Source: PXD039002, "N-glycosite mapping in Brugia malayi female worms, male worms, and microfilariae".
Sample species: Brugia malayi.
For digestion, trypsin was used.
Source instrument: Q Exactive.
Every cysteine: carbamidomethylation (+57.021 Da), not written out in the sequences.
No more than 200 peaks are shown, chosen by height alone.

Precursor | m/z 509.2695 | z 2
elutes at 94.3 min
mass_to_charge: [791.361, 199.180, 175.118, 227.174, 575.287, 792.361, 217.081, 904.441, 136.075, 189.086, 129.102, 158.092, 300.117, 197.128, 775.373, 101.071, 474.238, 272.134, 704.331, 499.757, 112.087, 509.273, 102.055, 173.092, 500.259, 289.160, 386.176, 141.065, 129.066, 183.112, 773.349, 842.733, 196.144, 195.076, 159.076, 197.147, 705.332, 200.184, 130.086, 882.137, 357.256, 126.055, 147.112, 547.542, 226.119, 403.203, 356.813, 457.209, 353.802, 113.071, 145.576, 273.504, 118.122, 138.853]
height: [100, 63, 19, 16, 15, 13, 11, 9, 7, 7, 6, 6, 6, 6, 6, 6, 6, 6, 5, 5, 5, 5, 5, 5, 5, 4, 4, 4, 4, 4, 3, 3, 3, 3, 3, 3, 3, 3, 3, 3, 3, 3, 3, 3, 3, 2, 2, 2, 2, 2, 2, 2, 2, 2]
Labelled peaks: 102.06 is Imm-E; 112.09 is Imm-R-NH3; 158.09 is y1-NH3; 173.09 is TA internal; 175.12 is y1; 189.09 is SE-CO internal; 199.18 is a2; 200.18 is a2 isotope; 217.08 is SE internal; 227.17 is b2; 272.13 is y2-NH3; 289.16 is y2; 386.18 is y3-NH3; 403.20 is y3; 457.21 is y4-NH3; 474.24 is y4; 575.29 is y5; 704.33 is y6; 705.33 is y6 isotope; 773.35 is y7-H2O; 791.36 is y7; 792.36 is y7 isotope; 904.44 is y8
Proposed sequence: IISETANNR
Conf.: near certain
Mods: none; Theoretical neutral mass: 1016.5251 Da; Mass error: -0.6 ppm; Bond coverage: 8 of 8; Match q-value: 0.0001; Species: Brugia malayi; Measured neutral mass: 1016.524 Da